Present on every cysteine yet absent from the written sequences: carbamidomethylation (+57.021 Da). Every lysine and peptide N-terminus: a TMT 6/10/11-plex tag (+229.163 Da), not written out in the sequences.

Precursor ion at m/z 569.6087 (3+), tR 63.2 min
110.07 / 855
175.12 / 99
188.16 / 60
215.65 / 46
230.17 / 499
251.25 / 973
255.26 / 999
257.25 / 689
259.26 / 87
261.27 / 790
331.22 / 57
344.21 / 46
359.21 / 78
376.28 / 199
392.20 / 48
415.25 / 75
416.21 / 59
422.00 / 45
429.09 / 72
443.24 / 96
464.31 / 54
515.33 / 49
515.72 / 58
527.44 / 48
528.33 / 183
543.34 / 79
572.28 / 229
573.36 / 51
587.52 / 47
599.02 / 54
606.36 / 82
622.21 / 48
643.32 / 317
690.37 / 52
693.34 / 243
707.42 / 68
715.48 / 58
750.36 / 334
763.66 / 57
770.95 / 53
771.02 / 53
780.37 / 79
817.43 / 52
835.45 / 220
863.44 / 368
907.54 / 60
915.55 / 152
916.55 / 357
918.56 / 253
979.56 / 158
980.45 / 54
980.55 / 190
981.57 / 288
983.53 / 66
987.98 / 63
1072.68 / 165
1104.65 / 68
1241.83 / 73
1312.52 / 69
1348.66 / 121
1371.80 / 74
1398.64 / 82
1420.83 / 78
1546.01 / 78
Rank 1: GGFSDGLHAEGGAM(ox)R (good, 90%)
Chemical formula: C68[13C]4H112N21[15N]O24S; Theoretical neutral mass: 1705.8045 Da; Precursor mass error: -0.1 ppm; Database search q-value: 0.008; Protein match: Amine oxidase domain-containing protein (MGAL_10B084711, A0A8B6G0H6); Precursor neutral mass: 1705.804 Da; Residues the ladder does not order: G1-G2, F3-D5, H8-M14
Labelled peaks:
175.12	y1+
344.21	b2+
693.34	b5+
750.36	b6+
863.44	b7+
443.24	y5-CH4SO+
572.28	y6-CH4SO+
643.32	y7-CH4SO+
780.37	y8-CH4SO+
835.45	a7+
110.07	imm H
230.17	tag ion

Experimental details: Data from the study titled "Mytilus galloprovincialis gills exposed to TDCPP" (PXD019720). The sample under study is from Mytilus galloprovincialis. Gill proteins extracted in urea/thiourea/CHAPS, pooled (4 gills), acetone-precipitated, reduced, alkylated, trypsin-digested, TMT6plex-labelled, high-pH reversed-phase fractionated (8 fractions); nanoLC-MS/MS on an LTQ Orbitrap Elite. The digest was prepared with trypsin. The peptides were measured on LTQ Orbitrap Elite.